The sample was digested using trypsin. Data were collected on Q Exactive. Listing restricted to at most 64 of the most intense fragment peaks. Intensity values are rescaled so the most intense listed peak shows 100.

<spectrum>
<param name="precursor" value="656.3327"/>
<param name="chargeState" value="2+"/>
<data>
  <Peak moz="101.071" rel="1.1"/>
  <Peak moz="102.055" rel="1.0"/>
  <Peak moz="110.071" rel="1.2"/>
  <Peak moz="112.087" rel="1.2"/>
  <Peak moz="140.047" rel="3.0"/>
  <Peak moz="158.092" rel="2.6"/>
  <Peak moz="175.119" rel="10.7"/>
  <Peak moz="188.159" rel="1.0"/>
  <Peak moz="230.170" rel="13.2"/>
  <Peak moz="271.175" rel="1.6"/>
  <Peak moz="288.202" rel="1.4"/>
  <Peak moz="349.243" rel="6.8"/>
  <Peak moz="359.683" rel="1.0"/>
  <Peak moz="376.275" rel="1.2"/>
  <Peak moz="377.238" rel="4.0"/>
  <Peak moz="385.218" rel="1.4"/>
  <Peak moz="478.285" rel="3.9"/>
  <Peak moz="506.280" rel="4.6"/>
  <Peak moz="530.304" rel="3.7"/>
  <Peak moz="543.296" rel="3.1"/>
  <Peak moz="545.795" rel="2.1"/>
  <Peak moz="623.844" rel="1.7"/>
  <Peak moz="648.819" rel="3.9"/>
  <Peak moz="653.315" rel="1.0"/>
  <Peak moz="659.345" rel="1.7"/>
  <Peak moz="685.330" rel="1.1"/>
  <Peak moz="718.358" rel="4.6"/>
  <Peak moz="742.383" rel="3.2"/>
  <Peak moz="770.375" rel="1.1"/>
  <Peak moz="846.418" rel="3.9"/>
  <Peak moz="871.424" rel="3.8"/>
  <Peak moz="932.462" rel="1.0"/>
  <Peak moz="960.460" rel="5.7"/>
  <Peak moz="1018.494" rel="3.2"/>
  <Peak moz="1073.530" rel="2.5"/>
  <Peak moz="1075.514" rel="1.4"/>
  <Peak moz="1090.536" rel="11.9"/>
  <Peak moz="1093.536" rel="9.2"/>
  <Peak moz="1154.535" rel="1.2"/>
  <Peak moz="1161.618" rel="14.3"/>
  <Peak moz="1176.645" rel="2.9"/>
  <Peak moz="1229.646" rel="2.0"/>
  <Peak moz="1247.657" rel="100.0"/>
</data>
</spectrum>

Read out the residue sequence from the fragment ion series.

Precursor m/z 656.3327 at 2+ works out to 1310.651 Da neutral mass.

y series, reading in from the C-terminus, initial value water plus a proton (19.018):
y1 175.119: +156.101 = R
y2 288.202: +113.083 = L/I
y4 530.304: +242.102 = perhaps N + Q (order unknown)
y5 659.345: +129.041 = E
Interval from the last y ion to the full peptide (MH+): 652.31 = a stretch of undetermined residues

b-ion ladder, read starting at the N-terminus, from a single proton (1.007):
b1 377.238: +376.231 = F with the terminal +229.16
b2 506.280: +129.042 = E
b3 653.315: +147.035 = M(+15.99)

From these steps alone: (tmt)-FEM(ox)E(242.102 Da)LR. L is written for L/I.

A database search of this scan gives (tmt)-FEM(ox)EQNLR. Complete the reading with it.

242.102: QN, 242.102 by calculation
Peptide mass: 1310.649 Da (calculated).

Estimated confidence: 0.99
Ions assigned: 101.071 [imm(Q)] | 102.055 [imm(E)] | 112.087 [imm(R-NH3)] | 158.092 [y1-NH3] | 175.119 [y1] | 230.170 [tag ion] | 271.175 [y2-NH3] | 288.202 [y2] | 349.243 [a1] | 377.238 [b1] | 385.218 [y3-NH3] | 478.285 [a2] | 506.280 [b2] | 530.304 [y4] | 653.315 [b3] | 659.345 [y5] | 718.358 [b4-CH4SO] | 742.383 [y6-CH4SO] | 846.418 [b5-CH4SO] | 871.424 [y7-CH4SO] | 960.460 [b6-CH4SO]